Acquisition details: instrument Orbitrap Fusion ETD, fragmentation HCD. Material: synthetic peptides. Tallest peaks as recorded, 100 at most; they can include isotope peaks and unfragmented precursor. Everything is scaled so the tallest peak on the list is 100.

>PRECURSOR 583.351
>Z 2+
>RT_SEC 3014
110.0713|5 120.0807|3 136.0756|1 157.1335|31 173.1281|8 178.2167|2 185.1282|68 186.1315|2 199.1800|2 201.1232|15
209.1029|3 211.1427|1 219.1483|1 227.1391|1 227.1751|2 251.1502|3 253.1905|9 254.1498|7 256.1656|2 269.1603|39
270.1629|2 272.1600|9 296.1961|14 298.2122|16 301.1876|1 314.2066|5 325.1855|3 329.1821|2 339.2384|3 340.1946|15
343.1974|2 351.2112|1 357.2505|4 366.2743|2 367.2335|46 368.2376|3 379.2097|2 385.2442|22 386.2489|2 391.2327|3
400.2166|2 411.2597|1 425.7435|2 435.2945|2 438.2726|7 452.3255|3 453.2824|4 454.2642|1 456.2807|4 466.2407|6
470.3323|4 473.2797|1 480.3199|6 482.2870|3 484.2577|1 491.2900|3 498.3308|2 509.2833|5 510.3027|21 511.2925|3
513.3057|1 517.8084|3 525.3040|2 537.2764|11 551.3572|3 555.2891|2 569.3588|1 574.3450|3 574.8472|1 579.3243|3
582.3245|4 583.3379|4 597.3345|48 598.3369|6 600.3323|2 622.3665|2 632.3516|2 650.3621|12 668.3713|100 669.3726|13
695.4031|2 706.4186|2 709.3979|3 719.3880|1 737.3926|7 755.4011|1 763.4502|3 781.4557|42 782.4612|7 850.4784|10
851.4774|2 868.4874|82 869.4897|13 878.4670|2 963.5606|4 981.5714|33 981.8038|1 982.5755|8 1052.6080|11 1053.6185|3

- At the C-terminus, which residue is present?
  L/I, that is, leucine or isoleucine.

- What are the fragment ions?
  668.3713 is y7; 868.4874 is y9; 185.1282 is b2; 597.3345 is y6; 367.2335 is b4-18; 781.4557 is y8; 269.1603 is y2; 981.5714 is y10; 157.1335 is a2; 385.2442 is b4; 510.3027 is y5; 298.2122 is b3; 340.1946 is y3; 201.1232 is internal-LS; 296.1961 is internal-LSI-18; 669.3726 is y7 isotope; 869.4897 is y9 isotope; 650.3621 is y7-18; 1052.6080 is y11; 850.4784 is y9-18; 272.1600 is internal-ALS; 173.1281 is internal-LS-28; 982.5755 is y10 isotope; 782.4612 is y8 isotope; 254.1498 is internal-ALS-18; 480.3199 is b5-18; 598.3369 is y6 isotope; 110.0713 is imm(H); 314.2066 is internal-LSI; 470.3323 is a5; 357.2505 is a4; 963.5606 is y10-18; 453.2824 is y4; 391.2327 is y8^2; 482.2870 is y10-18^2; 209.1029 is internal-AH; 579.3243 is y6-18; 574.3450 is prec-18^2; 763.4502 is y8-18; 368.2376 is b4-18 isotope; 491.2900 is y10^2; 251.1502 is y2-18; 1053.6185 is y11 isotope; 551.3572 is b6-18; 498.3308 is b5; 186.1315 is b2 isotope; 851.4774 is y9-18 isotope; 379.2097 is internal-GLAH; 386.2489 is b4 isotope; 270.1629 is y2 isotope; 695.4031 is b8-18; 329.1821 is internal-IASG; 425.7435 is y9-18^2; 574.8472 is prec-18^2 isotope

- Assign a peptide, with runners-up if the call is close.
  LALSIASGLAHL
Estimated confidence: very high, 99%

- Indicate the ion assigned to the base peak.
  The ion y7 accounts for m/z 668.3713: the last 7 residues (ASGLAHL), charge 1+.

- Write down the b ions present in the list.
  b2, b3, b4 and b5.

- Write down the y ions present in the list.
  y2, y3, y4, y5, y6, y7, y8, y9, y10 and y11.

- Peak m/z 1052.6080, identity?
  m/z 1052.6080 represents y11, namely the last 11 residues (ALSIASGLAHL), charge 1+.